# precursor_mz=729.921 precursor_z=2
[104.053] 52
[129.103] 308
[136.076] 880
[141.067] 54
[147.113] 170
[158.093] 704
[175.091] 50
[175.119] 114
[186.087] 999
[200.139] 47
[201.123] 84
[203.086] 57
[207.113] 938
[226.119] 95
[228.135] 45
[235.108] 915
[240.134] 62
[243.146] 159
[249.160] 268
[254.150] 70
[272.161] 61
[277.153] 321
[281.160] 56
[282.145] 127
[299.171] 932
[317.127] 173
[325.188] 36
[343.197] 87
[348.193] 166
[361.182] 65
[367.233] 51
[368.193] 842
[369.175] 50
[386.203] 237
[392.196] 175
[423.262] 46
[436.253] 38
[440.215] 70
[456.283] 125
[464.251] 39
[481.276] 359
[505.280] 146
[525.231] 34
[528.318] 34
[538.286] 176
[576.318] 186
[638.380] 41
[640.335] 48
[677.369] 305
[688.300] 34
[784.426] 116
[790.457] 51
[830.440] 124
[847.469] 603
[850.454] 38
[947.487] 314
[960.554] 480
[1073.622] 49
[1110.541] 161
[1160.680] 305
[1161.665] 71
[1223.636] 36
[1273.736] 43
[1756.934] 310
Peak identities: 104.053 imm. M; 158.093 a2; 186.087 b2; 200.139 internal LN-CO; 201.123 internal LS; 228.135 internal LN; 243.146 internal NK; 254.150 internal ALS-H2O; 272.161 internal ALS; 281.160 b3-H2O; 282.145 b3-NH3; 299.171 b3; 343.197 internal GITA; 368.193 b4-H2O; 369.175 b4-NH3; 386.203 b4; 392.196 y3; 481.276 b5-H2O; 505.280 y4; 528.318 y10-H2O++; 576.318 y5; 677.369 y6; 830.440 y8-NH3; 847.469 y8; 960.554 y9; 1160.680 y11
Matches:
- NALSILGITALNKM (confidence 99%)
PTMs: none
Elemental formula: C64H115N17O19S
Cleavages seen: 9 of 13
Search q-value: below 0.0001
Protein: Arginine--tRNA ligase (argS, A0A060HUS6)
Protein positions: 629-642
Species: Nitrososphaera viennensis
Precursor neutral mass: 1457.827 Da

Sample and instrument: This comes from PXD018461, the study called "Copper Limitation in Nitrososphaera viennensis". The sample comes from Nitrososphaera viennensis EN76. The sample: strain: EN76; material: cells; treatment: copper limitation (TETA chelator); time: 13 days; extract: TRIzol protein extract. The peptides come from proteins digested with trypsin. Recorded on Q Exactive Plus. Where isotope peaks gave a fragment's charge, it was converted to its singly charged m/z.